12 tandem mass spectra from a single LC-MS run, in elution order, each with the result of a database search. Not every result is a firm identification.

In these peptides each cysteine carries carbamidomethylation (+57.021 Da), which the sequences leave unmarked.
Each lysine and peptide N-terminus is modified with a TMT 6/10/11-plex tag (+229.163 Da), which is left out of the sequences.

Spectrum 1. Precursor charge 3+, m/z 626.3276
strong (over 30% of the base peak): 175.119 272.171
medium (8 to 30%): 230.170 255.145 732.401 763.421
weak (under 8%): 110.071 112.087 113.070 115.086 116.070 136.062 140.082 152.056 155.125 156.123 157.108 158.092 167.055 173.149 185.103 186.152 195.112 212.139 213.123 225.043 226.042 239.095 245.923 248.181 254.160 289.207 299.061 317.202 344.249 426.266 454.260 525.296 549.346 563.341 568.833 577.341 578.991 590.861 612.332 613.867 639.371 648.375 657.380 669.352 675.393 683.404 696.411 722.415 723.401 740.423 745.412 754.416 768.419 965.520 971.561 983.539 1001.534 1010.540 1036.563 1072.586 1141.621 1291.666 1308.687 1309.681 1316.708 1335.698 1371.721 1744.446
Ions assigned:
ion	m/z
y(2)	272.171
y(1)	175.119
cleaved tag	230.170
y(2)-NH3	255.145
b(2)	454.260
b(11)-H3PO4 2+	754.416
y(1)-NH3	158.092
b(6)	768.419
b(7) 2+	563.341
b(1)	317.202
b(9)-H3PO4 2+	648.375
y(2)-H2O	254.160
b(3)	525.296
a(6)	740.423
imm. R-NH3	112.087
b(4)	612.332
imm. H	110.071
a(1)	289.207
a(2)	426.266
b(5)	669.352
y(1)-H2O	157.108
b(8) 2+	613.867
Matches:
1) SHASGVKTS[+79.9663]PDPR (95%)
Matched intensity: 65% | Backbone bonds with an ion: 10 of 12

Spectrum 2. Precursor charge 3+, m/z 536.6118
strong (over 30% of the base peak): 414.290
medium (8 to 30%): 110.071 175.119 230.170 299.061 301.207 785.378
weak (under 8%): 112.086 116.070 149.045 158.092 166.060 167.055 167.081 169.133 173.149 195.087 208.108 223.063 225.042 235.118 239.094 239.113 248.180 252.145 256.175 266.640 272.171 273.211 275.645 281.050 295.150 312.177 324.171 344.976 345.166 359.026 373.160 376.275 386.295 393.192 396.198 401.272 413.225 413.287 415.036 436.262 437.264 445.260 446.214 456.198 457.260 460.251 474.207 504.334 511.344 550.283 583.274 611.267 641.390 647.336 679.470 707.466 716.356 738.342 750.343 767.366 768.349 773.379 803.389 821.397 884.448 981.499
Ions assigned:
ion	m/z
b(2)	414.290
b(1)	301.207
y(1)	175.119
imm. H	110.071
cleaved tag	230.170
a(2)	386.295
y(3)	413.225
y(4)	550.283
y(5)	647.336
a(1)	273.211
b(3)	511.344
int. HT	239.113
int. PH	235.118
y(7)-H3PO4	803.389
y(1)-NH3	158.092
y(2)	312.177
b(5)	707.466
a(5)	679.470
y(5) 2+	324.171
imm. R-NH3	112.086
y(6)-H3PO4	716.356
y(4) 2+	275.645
y(4)-H2O 2+	266.640
y(2)-NH3	295.150
y(3)-NH3	396.198
Matches:
1) ALPPVSS[+79.9663]PHTHR (90%)
2) ALPPVS[+79.9663]SPHTHR (10%)
Matched intensity: 63% | Backbone bonds with an ion: 9 of 11

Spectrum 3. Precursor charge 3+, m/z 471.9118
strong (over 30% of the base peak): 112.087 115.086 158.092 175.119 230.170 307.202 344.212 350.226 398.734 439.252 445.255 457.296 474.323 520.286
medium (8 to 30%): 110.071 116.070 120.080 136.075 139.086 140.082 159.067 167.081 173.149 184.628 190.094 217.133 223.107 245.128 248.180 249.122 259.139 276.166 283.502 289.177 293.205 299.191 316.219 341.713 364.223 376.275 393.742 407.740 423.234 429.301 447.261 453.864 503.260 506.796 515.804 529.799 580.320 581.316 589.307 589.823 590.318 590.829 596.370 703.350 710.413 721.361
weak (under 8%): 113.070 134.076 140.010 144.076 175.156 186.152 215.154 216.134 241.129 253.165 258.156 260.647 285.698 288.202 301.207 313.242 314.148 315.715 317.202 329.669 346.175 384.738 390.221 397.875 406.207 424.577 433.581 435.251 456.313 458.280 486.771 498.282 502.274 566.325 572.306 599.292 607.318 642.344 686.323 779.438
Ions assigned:
ion	m/z
cleaved tag	230.170
y(4)	520.286
y(1)	175.119
b(1)	344.212
b(3) 2+	307.202
b(5)-H3PO4 2+	398.734
b(2)	457.296
imm. R-NH3	112.087
precursor-H3PO4 3+	439.252
y(1)-NH3	158.092
b(4) 2+	364.223
y(3)	423.234
a(2)	429.301
b(3)-NH3	596.370
int. PF-CO	217.133
y(2)	276.166
y(6)-H3PO4	703.350
imm. F	120.080
y(2)-NH3	259.139
y(5)-H3PO4	589.307
a(1)	316.219
y(4)-NH3	503.260
b(4)-NH3	710.413
b(6)-H3PO4 2+	447.261
int. PF	245.128
int. FT	249.122
y(4) 2+	260.647
y(3)-NH3	406.207
int. PFT	346.175
y(8)-H3PO4 2+	486.771
y(4)-H2O	502.274
y(2)-H2O	258.156
Matches:
1) NIRNS[+79.9663]PFTR (99%)
Matched intensity: 56% | Backbone bonds with an ion: 8 of 8

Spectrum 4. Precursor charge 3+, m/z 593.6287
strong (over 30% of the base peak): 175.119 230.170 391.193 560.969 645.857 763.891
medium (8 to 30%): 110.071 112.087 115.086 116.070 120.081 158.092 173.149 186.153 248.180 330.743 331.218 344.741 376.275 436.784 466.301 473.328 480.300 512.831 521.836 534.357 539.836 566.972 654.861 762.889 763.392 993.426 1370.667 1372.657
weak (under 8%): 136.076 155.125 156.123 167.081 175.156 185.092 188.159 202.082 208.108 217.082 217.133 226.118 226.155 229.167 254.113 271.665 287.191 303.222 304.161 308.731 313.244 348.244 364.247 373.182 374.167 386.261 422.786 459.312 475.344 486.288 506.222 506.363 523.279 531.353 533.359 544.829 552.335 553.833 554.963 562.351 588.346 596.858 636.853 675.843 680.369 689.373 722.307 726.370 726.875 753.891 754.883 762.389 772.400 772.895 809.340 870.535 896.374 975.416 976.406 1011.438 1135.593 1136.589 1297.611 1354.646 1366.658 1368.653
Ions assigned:
ion	m/z
cleaved tag	230.170
y(1)	175.119
y(3)	391.193
precursor-H3PO4 3+	560.969
b(8)-H3PO4 2+	645.857
y(9)-H3PO4	993.426
b(2) 2+	344.741
imm. F	120.081
b(1)	331.218
y(1)-NH3	158.092
b(5) 2+	480.300
imm. R-NH3	112.087
b(4) 2+	436.784
b(8)-H2O	1370.667
a(1)	303.222
y(7)-H3PO4	809.340
b(10)-H3PO4 2+	753.891
b(9)-H3PO4 2+	689.373
y(10)-H3PO4 2+	675.843
y(3)-H2O	373.182
y(8)-H3PO4	896.374
b(6) 2+	553.833
y(6)-H3PO4	722.307
b(6)-H2O 2+	544.829
y(2)	304.161
b(7)-H3PO4 2+	588.346
y(4)	506.222
y(3)-NH3	374.167
Matches:
1) TKPSSFS[+79.9663]DSER (98%)
Matched intensity: 50% | Backbone bonds with an ion: 9 of 10

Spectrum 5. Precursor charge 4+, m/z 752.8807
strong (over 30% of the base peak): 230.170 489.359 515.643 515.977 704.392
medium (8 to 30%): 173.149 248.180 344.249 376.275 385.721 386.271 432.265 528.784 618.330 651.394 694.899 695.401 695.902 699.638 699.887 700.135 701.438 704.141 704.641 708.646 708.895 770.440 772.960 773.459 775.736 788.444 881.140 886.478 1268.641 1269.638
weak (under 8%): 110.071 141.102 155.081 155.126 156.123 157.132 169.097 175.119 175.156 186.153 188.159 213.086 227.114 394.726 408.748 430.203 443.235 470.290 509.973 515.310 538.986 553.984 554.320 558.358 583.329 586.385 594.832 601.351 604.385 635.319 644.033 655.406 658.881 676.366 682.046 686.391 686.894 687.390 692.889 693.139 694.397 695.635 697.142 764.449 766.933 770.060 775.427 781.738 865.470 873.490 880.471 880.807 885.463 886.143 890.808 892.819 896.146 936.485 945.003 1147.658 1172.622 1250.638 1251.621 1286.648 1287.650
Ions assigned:
ion	m/z
y(10) 3+ isotope	515.977
y(10) 3+	515.643
cleaved tag	230.170
y(2)	489.359
y(4)	701.438
b(5)-H2O	770.440
y(1)	376.275
b(5)	788.444
b(5)-H2O 2+	385.721
y(8) 2+	651.394
y(10) 2+ isotope	773.459
y(10) 2+	772.960
b(1)	386.271
b(6)-NH3	885.463
y(10)-NH3 2+	764.449
b(5) 2+	394.726
y(6) 2+	558.358
b(4)-H2O	655.406
int. GEGK	601.351
b(3)	586.385
b(6)-NH3 2+	443.235
b(2)-NH3	470.290
y(3)	604.385
int. SRGE	430.203
Matches:
1) RTVSDNS[+79.9663]LS[+79.9663]NSRGEGKPDLK via the M+1 peak (35%)
2) RTVSDNS[+79.9663]LS[+79.9663]N[+0.9840]SRGEGKPDLK (30%)
3) RTVSDNS[+79.9663]LSNS[+79.9663]RGEGKPDLK via the M+1 peak (10%)
4) RTVSDNSLS[+79.9663]NS[+79.9663]RGEGKPDLK via the M+1 peak (10%)

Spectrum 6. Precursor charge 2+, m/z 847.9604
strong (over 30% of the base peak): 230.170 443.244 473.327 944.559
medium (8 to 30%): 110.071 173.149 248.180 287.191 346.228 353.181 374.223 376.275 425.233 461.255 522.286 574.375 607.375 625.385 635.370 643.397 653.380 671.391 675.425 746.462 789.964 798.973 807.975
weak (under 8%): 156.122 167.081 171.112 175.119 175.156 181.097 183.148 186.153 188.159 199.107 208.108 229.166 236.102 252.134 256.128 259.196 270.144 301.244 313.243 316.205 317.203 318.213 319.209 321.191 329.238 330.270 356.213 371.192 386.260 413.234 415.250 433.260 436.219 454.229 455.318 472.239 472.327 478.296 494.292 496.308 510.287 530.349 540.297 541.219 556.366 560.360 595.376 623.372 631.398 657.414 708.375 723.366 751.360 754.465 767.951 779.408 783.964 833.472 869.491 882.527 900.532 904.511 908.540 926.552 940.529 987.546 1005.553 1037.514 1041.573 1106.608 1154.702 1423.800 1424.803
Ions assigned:
ion	m/z
y(2)	473.327
cleaved tag	230.170
b(3)-H3PO4	443.244
y(7)	944.559
y(1)	376.275
b(1)	287.191
y(3)	574.375
b(2)	374.223
a(2)	346.228
b(5)-H3PO4	653.380
precursor-H3PO4 2+	798.973
y(4)	675.425
y(5)	746.462
a(5)	723.366
y(7)-H2O	926.552
a(1)	259.196
int. PT-H2O	181.097
int. PT	199.107
int. PTA-H2O	252.134
y(9)	1154.702
y(4)-H2O	657.414
b(5)	751.360
y(6)-H2O 2+	415.250
b(4)-H3PO4	540.297
int. PT-CO	171.112
b(2)-H2O	356.213
b(3)	541.219
int. PTA	270.144
y(2)-H2O	455.318
y(3)-H2O	556.366
int. PTATT	472.239
int. PTAT	371.192
Matches:
1) GSS[+79.9663]PLPTATTPK (99%)
Matched intensity: 58% | Backbone bonds with an ion: 9 of 11

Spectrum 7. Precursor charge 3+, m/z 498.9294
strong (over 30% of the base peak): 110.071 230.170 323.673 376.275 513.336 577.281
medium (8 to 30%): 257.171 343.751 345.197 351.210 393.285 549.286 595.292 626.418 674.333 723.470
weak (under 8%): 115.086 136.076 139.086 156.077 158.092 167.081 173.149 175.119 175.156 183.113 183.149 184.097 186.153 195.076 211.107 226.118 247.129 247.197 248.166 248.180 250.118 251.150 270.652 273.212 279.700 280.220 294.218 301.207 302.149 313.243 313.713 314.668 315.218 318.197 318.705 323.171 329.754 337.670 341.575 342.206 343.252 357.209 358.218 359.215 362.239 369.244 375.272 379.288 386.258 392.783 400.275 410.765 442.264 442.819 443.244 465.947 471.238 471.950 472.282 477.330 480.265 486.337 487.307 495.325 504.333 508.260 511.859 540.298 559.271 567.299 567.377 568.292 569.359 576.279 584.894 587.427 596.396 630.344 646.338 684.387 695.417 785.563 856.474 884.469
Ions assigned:
ion	m/z
y(1)	376.275
b(3)-H3PO4	577.281
cleaved tag	230.170
imm. H	110.071
y(2)	513.336
b(1)	345.197
y(2) 2+	257.171
y(3)	626.418
y(4)	723.470
b(4)-H3PO4	674.333
a(2)	480.265
b(2)	508.260
imm. Y	136.076
y(4) 2+	362.239
y(5) 2+	410.765
y(2)-H2O	495.325
y(3) 2+	313.713
b(6)-H3PO4	884.469
Matches:
1) DYS[+79.9663]PPLHK (99%)
Matched intensity: 43% | Backbone bonds with an ion: 7 of 7

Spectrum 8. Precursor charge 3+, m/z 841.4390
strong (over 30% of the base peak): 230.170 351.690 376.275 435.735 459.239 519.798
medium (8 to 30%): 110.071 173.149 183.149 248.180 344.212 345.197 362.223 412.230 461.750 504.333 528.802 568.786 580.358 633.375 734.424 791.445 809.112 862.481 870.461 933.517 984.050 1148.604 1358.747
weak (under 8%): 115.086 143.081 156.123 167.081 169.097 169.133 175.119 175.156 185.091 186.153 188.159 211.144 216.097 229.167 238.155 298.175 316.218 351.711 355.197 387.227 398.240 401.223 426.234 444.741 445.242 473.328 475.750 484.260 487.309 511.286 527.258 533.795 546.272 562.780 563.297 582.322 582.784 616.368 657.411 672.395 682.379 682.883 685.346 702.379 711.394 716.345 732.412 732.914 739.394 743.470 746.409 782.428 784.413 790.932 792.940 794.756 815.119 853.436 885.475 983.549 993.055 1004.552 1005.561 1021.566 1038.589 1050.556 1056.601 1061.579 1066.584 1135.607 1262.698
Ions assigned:
ion	m/z
cleaved tag	230.170
b(2)	459.239
b(6)-H3PO4 2+	435.735
y(1)	376.275
y(5)	791.445
y(2)	504.333
y(6)	862.481
y(7)	933.517
b(1)	344.212
y(12)	1358.747
y(3)	633.375
b(6)-H3PO4	870.461
y(10)	1148.604
y(4)	734.424
y(9)	1061.579
y(2)-NH3	487.309
b(9)-H3PO4 2+	582.322
b(7)-H3PO4 2+	484.260
b(8)-H3PO4 2+	533.795
a(1)	316.218
int. PLSG	355.197
b(11)-H3PO4 2+ isotope	682.883
int. PLSGA	426.234
int. PLS	298.175
y(18)-H3PO4 2+	983.549
b(13)-H3PO4 2+	746.409
b(8)-H3PO4	1066.584
b(8) 2+	582.784
y(8)	1004.552
int. SGA	216.097
b(11)-H3PO4 2+	682.379
Matches:
1) NN[+0.9840]S[+79.9663]RVSPVPLSGAAAGTEQK (80%)
2) N[+0.9840]NS[+79.9663]RVSPVPLSGAAAGTEQK (5%)

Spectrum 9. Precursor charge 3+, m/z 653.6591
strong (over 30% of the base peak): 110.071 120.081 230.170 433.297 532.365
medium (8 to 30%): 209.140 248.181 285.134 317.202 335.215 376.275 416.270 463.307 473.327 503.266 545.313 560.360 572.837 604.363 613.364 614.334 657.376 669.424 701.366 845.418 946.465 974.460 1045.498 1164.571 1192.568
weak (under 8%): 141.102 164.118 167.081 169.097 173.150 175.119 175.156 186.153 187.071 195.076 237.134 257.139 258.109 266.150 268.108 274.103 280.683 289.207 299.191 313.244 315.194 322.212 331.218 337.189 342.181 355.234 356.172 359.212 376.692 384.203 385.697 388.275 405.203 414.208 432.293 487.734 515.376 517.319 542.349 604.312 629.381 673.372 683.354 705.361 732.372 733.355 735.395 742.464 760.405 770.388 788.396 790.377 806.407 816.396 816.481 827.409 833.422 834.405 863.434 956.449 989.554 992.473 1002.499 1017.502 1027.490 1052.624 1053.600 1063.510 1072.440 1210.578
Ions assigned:
ion	m/z
y(2)	433.297
imm. H	110.071
y(3)	532.365
cleaved tag	230.170
imm. F	120.081
b(8)-H3PO4	974.460
y(1)	376.275
b(9)-H3PO4	1045.498
y(4)	669.424
int. HV-CO	209.140
b(2)	416.270
y(4) 2+	335.215
b(10)-H3PO4	1192.568
b(3)	545.313
b(1)	317.202
b(7)-H3PO4	845.418
b(4)-H3PO4	614.334
b(5)-H3PO4	701.366
int. FH	285.134
b(6)-H3PO4	788.396
int. GE	187.071
int. HV	237.134
a(2)	388.275
int. FH-CO	257.139
int. AFH	356.172
a(1)	289.207
a(3)	517.319
b(8)	1072.440
int. SGE	274.103
int. GEA	258.109
int. FHV	384.203
Matches:
1) SVES[+79.9663]SSGEAFHVGK (55%)
2) SVESS[+79.9663]SGEAFHVGK (25%)
3) SVESSS[+79.9663]GEAFHVGK (15%)

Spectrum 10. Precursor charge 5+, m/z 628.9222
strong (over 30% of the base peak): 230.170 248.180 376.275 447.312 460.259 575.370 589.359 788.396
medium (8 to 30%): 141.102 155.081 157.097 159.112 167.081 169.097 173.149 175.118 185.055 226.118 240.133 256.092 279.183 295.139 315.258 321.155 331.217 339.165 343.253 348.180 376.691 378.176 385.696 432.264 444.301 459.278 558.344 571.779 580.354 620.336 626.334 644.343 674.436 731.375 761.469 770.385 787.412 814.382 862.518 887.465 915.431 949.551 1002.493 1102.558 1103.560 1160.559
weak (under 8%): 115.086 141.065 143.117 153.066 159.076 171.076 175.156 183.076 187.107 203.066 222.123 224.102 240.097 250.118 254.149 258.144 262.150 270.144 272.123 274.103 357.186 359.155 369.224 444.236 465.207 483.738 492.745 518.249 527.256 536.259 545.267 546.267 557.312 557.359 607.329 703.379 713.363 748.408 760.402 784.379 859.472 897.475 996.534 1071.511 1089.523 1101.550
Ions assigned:
ion	m/z
y(2)	447.312
y(1)	376.275
b(6)	788.396
b(2)	460.259
y(3)	575.370
cleaved tag	230.170
y(3)-NH3	558.344
b(4)	644.343
b(5)	731.375
y(5)	761.469
int. PA	169.097
b(7)	887.465
y(4)	674.436
int. PQ	226.118
b(4)-H2O	626.334
b(6)-H2O	770.385
y(7)	949.551
b(1)	331.217
b(8)	1002.493
int. VGT-H2O	240.133
int. PA-CO	141.102
int. SV-CO	159.112
int. GV	157.097
y(6)	862.518
a(2)	432.264
b(9)-H3PO4	1071.511
a(7)	859.472
a(6)	760.402
a(5)	703.379
int. GT	159.076
b(5)-H2O	713.363
int. SGVD	359.155
y(3)-H2O	557.359
int. PSS	272.123
int. VGT	258.144
b(3)	557.312
int. SV	187.107
int. PAT	270.144
int. GT-H2O	141.065
Matches:
1) TQ[+0.9840]PSSGVDS[+79.9663]AVGTLPATSPQSTSVQAK (90%)
Matched intensity: 58% | Backbone bonds with an ion: 15 of 26

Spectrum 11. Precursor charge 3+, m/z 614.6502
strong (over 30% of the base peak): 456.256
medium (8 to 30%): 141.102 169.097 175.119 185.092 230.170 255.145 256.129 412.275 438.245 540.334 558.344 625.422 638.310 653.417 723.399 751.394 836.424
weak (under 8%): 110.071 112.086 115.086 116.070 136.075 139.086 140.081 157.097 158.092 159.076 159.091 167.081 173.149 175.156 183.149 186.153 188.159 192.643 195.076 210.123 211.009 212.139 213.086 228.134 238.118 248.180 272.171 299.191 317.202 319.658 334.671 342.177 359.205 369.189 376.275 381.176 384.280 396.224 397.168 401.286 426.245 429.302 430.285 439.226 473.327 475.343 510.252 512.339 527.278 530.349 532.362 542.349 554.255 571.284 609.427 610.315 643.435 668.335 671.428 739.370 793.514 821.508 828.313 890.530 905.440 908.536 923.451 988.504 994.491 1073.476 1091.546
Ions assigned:
ion	m/z
y(4)	456.256
b(3)	638.310
b(4)	751.394
cleaved tag	230.170
b(3)-H3PO4	540.334
int. PA-CO	141.102
int. PA	169.097
y(2)-NH3	255.145
b(2)-H3PO4	412.275
b(4)-H3PO4	653.417
int. SP	185.092
int. PAS	256.129
y(1)	175.119
a(4)	723.399
y(8)	836.424
y(4)-H2O	438.245
int. PAS-H2O	238.118
b(1)	397.168
y(6)	668.335
int. PD	213.086
y(2)	272.171
int. SP-CO	157.097
a(3)	610.315
int. SP-H2O	167.081
y(9)	923.451
y(6) 2+	334.671
y(4)-NH3	439.226
y(7)	739.370
y(1)-NH3	158.092
b(7)-H2O	988.504
imm. R-NH3	112.086
y(11)	1091.546
y(5)	571.284
y(3)	359.205
y(3)-NH3	342.177
y(10)	994.491
b(2)	510.252
b(6)-H3PO4	821.508
int. AS	159.076
b(7)-H3PO4	908.536
int. PAPD	381.176
y(9)-H2O	905.440
y(5)-NH3	554.255
Matches:
1) S[+79.9663]LQLPASPAPDPSPR (99%)
Matched intensity: 74% | Backbone bonds with an ion: 14 of 14

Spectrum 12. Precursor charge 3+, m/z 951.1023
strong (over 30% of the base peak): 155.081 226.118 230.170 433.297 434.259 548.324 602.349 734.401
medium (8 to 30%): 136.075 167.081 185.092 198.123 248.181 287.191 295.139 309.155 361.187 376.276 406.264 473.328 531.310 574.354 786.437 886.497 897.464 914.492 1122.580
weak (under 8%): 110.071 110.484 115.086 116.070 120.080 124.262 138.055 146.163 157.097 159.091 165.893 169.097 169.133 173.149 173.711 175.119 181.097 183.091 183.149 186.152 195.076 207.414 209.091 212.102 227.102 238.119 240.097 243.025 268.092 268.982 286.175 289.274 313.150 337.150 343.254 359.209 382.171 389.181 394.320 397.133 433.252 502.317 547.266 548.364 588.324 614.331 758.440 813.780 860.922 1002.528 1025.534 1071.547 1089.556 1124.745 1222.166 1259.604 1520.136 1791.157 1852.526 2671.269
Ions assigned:
ion	m/z
y(2)	433.297
cleaved tag	230.170
y(3)	548.324
b(4)	602.349
y(4)	734.401
int. PGA	226.118
b(2)	434.259
int. PG	155.081
a(4)	574.354
a(2)	406.264
y(1)	376.276
b(3)	531.310
b(7)	914.492
b(1)	287.191
y(5)	897.464
y(8)	1122.580
imm. Y	136.075
int. PS-H2O	167.081
b(6)	786.437
int. PS	185.092
a(7)	886.497
int. PSQ-H2O	295.139
y(7)	1025.534
int. PA	169.097
a(6)	758.440
int. EP-H2O	209.091
int. PGAY	389.181
imm. W	159.091
int. EP	227.102
imm. F	120.080
int. PSQ	313.150
int. PS-CO	157.097
Matches:
1) GFPAPSQS[+79.9663]STSDEEPGAYWN[+0.9840]GK (90%)
Matched intensity: 69% | Backbone bonds with an ion: 13 of 21

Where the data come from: The sample originates from Homo sapiens. Experimental condition: strain: HuCCT1; material: biliary tract cancer cells; extract: IMAC phosphopeptide enrichment. Protease: trypsin. Acquisition instrument: Q Exactive.